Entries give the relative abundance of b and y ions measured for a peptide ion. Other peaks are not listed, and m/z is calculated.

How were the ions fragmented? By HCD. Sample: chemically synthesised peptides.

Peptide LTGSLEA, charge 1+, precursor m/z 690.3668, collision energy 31
215.139 594 b2
219.098 216 y2
272.160 54 b3
332.182 230 y3
359.193 999 b4
419.214 54 y4
472.277 297 b5
476.235 67 y5
577.283 122 y6
601.319 162 b6

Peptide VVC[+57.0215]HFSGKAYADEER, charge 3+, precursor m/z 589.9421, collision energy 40
175.119 769 y1
199.144 210 b2
304.162 769 y2
359.175 110 b3
433.204 889 y3
496.234 110 b4
519.746 20 y9^2
548.231 450 y4
563.262 60 y10^2
619.268 999 y5
636.796 80 y11^2
643.302 100 b5
705.326 110 y12^2
730.334 40 b6
782.332 739 y6
785.341 80 y13^2
787.356 40 b7
834.875 30 y14^2
853.369 719 y7
915.451 30 b8
981.464 50 y8
1038.485 190 y9
1125.517 410 y10
1272.585 340 y11
1409.644 20 y12

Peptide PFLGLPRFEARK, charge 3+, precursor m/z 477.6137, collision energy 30
147.113 80 y1
245.128 220 b2
358.213 30 b3
374.251 70 y3
403.735 20 y6^2
452.262 40 y7^2
508.804 20 y8^2
537.314 390 y9^2
593.856 999 y10^2
650.362 10 y5
667.391 799 y11^2

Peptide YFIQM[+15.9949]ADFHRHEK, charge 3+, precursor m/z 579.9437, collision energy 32
147.113 100 y1
276.155 60 y2
311.139 470 b2
353.691 40 y5^2
413.214 110 y3
424.223 20 b3
427.225 150 y6^2
484.738 30 y7^2
520.257 90 y8^2
552.282 50 b4
569.315 100 y4
585.258 90 b9^2
593.775 290 y9^2
657.804 390 y10^2
706.374 150 y5
714.346 999 y11^2
770.354 30 b6
787.880 380 y12^2
853.443 180 y6
968.470 70 y7
1039.507 130 y8
1169.508 20 b9
1186.542 70 y9

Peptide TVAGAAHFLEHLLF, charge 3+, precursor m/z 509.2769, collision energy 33
166.086 203 y1
201.123 999 b2
272.160 54 b3
279.170 364 y2
392.254 27 y3
528.287 108 y8^2
529.313 95 y4
563.806 54 y9^2
567.788 108 b11^2
599.324 27 y10^2
627.835 108 y11^2
658.356 27 y5
663.354 446 y12^2
712.888 54 y13^2
771.440 54 y6
918.508 95 y7
997.510 81 b10
1055.567 67 y8

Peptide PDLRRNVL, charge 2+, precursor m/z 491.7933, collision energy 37
132.102 90 y1
213.087 60 b2
231.170 20 y2
319.690 40 b5^2
329.211 480 y5^2
376.712 90 b6^2
385.753 999 y6^2
426.246 40 b7^2
443.267 30 y7^2
501.314 20 y4

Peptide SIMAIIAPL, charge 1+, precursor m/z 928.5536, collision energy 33
201.123 70 b2
229.155 290 y2
300.192 50 y3
332.164 380 b3
403.201 999 b4
516.285 509 b5
700.406 50 b7

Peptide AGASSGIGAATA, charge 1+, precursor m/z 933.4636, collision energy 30
191.103 212 y2
200.103 272 b3
287.135 288 b4
390.198 227 y5
431.188 999 b6
544.273 908 b7
601.294 469 b8
672.331 923 b9
743.368 666 b10
844.416 212 b11

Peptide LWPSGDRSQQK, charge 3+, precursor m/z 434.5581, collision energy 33
147.113 500 y1
275.171 40 y2
300.171 160 b2
409.709 50 y7^2
453.225 280 y8^2
501.752 999 y9^2
646.363 80 y5
818.411 240 y7
905.444 649 y8
1002.496 50 y9

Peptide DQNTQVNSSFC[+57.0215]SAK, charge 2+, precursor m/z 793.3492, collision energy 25
147.113 70 y1
218.150 60 y2
244.093 420 b2
305.182 110 y3
358.136 170 b3
459.183 270 b4
465.213 160 y4
564.261 10 y10^2
587.242 130 b5
612.281 110 y5
614.785 20 y11^2
671.806 80 y12^2
686.310 190 b6
699.313 160 y6
786.345 270 y7
800.353 30 b7
887.385 30 b8
900.388 999 y8
999.456 769 y9
1121.486 10 b10
1127.515 460 y10
1228.563 320 y11
1281.516 10 b11
1342.606 280 y12

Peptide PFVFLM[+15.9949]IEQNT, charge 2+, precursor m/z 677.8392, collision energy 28
120.066 517 y1
234.108 448 y2
245.128 999 b2
344.197 678 b3
362.167 264 y3
491.265 333 b4
604.349 712 b5
751.385 884 b6
864.469 838 b7
993.511 666 b8
1121.570 368 b9

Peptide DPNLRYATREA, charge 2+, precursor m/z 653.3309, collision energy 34
547.283 20 y5
595.817 999 y10^2
596.315 450 b5
710.347 30 y6

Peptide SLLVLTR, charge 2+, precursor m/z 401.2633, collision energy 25
175.119 30 y1
201.123 410 b2
276.167 50 y2
301.205 50 y5^2
314.207 150 b3
389.251 370 y3
413.276 20 b4
488.319 559 y4
601.403 999 y5

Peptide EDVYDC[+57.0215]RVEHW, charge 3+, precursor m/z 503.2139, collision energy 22
205.097 30 y1
245.077 40 b2
342.156 10 y2
363.688 10 y5^2
443.703 170 y6^2
501.217 599 y7^2
582.748 999 y8^2
583.743 210 b9^2
632.282 200 y9^2
689.796 50 y10^2